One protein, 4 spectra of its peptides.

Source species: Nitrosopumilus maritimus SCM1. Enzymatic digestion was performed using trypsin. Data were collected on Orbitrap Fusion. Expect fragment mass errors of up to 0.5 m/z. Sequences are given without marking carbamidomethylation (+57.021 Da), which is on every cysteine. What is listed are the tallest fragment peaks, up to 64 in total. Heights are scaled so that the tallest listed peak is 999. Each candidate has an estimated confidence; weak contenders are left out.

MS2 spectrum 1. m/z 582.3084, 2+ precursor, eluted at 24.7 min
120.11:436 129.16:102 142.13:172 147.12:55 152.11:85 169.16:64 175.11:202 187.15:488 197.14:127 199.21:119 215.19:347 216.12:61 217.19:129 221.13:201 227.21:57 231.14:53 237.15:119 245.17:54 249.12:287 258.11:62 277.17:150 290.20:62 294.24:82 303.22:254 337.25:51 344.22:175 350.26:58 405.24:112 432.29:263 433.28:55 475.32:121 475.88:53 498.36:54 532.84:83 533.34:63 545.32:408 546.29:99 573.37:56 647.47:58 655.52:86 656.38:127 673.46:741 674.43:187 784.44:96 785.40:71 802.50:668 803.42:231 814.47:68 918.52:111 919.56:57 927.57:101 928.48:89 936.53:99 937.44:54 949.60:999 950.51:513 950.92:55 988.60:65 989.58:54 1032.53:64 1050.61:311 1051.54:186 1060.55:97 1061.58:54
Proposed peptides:
  LTFEQLEQR (firm)
Peak annotations:
imm F	120.11
y1	175.11
a2	187.15
b2-H2O	197.14
b2	215.19
y2	303.22
y5^2	337.25
b3-H2O	344.22
y3	432.29
y3 13C	433.28
y7^2	475.32
y4	545.32
y4 13C	546.29
p-H2O^2	573.37
y5-NH3	656.38
y5	673.46
y5 13C	674.43
y6-H2O	784.44
y6	802.50
y6 13C	803.42
y7	949.60
y7 13C	950.51
b8	989.58
y8-H2O	1032.53
y8	1050.61
y8 13C	1051.54

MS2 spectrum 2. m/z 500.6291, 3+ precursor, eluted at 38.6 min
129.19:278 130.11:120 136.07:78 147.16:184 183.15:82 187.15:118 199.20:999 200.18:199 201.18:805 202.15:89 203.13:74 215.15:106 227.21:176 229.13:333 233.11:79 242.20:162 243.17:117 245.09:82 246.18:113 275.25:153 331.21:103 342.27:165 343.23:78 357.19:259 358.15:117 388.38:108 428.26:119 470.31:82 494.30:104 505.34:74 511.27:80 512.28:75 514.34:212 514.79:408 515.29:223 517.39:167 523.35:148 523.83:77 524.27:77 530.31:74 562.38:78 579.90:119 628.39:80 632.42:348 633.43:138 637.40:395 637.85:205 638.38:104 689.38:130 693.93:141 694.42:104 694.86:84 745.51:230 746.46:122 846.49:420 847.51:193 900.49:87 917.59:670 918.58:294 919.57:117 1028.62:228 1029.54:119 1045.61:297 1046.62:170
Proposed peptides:
  IIDIQATIDELKK (firm)
Peak annotations:
y1-H2O	129.19
y1	147.16
a2	199.20
b2	227.21
y2	275.25
b3	342.27
y3	388.38
y9-H2O^2	514.34
y4	517.39
y9^2	523.35
y10^2	579.90
y11-H2O^2	628.39
y5	632.42
y5 13C	633.43
y11^2	637.40
y12^2	693.93
y6	745.51
y6 13C	746.46
y7	846.49
y7 13C	847.51
y8	917.59
y8 13C	918.58
y9-NH3	1028.62
y9-NH3 13C	1029.54
y9	1045.61
y9 13C	1046.62

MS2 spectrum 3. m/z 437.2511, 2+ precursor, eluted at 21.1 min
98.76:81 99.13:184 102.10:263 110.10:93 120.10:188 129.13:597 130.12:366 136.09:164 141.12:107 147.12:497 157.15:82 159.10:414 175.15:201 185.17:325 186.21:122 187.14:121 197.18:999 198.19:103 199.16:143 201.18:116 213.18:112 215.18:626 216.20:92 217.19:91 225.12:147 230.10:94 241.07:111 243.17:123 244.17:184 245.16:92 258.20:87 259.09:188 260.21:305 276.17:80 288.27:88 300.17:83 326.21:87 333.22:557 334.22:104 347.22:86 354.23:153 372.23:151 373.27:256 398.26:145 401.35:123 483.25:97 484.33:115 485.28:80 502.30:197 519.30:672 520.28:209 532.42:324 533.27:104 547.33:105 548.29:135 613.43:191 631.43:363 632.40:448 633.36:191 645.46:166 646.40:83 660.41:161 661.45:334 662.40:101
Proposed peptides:
  EIEELLK (firm)
Peak annotations:
a1	102.10
y1-H2O	129.13
y1	147.12
a2	215.18
b2-H2O	225.12
b2	243.17
y2	260.21
b3-H2O	354.23
b3	372.23
y3	373.27
b4-H2O	483.25
y4-H2O	484.33
y4	502.30
y5	631.43

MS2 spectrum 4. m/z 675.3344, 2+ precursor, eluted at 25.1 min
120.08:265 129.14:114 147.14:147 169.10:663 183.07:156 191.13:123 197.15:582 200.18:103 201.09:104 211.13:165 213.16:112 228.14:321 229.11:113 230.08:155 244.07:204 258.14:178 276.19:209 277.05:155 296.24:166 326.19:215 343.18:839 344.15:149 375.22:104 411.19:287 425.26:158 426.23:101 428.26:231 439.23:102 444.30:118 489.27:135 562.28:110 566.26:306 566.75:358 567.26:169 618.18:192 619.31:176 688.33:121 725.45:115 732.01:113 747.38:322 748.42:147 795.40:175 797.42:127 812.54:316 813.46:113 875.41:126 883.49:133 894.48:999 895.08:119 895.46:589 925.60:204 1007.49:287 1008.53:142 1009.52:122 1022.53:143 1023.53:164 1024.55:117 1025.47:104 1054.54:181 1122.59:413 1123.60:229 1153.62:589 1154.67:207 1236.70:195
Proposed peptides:
  LNDIFEENVEK (firm)
Peak annotations:
imm F	120.08
y1-H2O	129.14
y1	147.14
a2	200.18
b2-NH3	211.13
b2	228.14
y2-H2O	258.14
y2	276.19
b3-NH3	326.19
b3	343.18
y3	375.22
a4	428.26
b4-NH3	439.23
y4	489.27
y6	747.38
y6 13C	748.42
y7	894.48
y8	1007.49
y8 13C	1008.53
y9	1122.59
y9 13C	1123.60
y10	1236.70

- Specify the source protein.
  site-specific DNA-methyltransferase (adenine-specific) (Nmar_0606, A9A373).

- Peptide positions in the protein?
  LTFEQLEQR (7-15), LNDIFEENVEK (45-55), EIEELLK (236-242), IIDIQATIDELKK (488-500).

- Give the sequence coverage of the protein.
  8%, that is 40 of 523 residues.